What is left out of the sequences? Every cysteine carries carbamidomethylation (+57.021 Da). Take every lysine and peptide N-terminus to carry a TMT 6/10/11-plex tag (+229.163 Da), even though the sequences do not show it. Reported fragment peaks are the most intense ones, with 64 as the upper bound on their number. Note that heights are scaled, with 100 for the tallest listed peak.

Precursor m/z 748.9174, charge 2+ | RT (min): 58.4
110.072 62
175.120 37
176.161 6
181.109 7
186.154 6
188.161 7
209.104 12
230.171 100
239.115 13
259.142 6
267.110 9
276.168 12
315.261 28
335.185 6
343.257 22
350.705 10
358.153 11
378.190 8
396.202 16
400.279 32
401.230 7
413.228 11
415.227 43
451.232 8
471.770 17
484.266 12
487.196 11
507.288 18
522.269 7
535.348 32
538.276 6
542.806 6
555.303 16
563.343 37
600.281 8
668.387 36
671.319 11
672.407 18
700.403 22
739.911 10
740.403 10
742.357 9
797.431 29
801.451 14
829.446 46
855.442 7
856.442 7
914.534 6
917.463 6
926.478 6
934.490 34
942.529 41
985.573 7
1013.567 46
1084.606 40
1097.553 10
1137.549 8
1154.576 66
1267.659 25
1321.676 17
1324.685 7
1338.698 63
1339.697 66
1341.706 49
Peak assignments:
- y1 +R, 175.120
- y2 +T, 276.168
- y3 +H, 413.228
- y4 +A, 484.266
- y5 +A, 555.303
- y6 +L, 668.387
- y7 +E, 797.431
- y8 +H, 934.490
- y9 +Y, 1097.553
- y10 +G, 1154.576
- b1 +L, 343.257
- b2 +G, 400.279
- b3 +Y, 563.343
- b4 +H, 700.403
- b5 +E, 829.446
- b5 2+, 415.227
- b6 +L, 942.529
- b6 2+, 471.770
- b7 +A, 1013.567
- b7 2+, 507.288
- b8 +A, 1084.606
- b8 2+, 542.806
- y2-NH3, 259.142
- y3-NH3, 396.202
- y5-NH3, 538.276
- y8-NH3, 917.463
- y10-NH3, 1137.549
- a1, 315.261
- a3, 535.348
- a4, 672.407
- a5, 801.451
- a6, 914.534
- a7, 985.573
- precursor-H2O 2+, 739.911
- precursor-NH3 2+, 740.403
- int(AH-CO), 181.109
- int(AH), 209.104
- int(HT), 239.115
- int(HE), 267.110
- int(GYH), 358.153
- int(HELA), 451.232
- int(GYHE), 487.196
- imm. H, 110.072
- whole tag, 230.171
Best match: LGYHELAAHTR
Confidence in the match: high
Elemental formula: C64[13C]4H106N19[15N]O18; Calculated mass: 1495.8099 Da; Intensity explained: 76%; Bond coverage: 10 of 10; Source protein: Alanine--tRNA ligase (alaS, B8FQC2); Precursor neutral mass: 1495.820 Da; Order not shown by the fragments: none

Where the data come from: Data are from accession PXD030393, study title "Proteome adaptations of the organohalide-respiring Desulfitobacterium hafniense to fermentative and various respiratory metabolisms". This one is from Desulfitobacterium hafniense DCB-2. The sample: strain: DCB-2; material: cells; extract: OFF-Gel peptide fraction; fraction: 10. The digesting enzyme was trypsin. Run on Orbitrap Fusion Lumos, fragmented with HCD.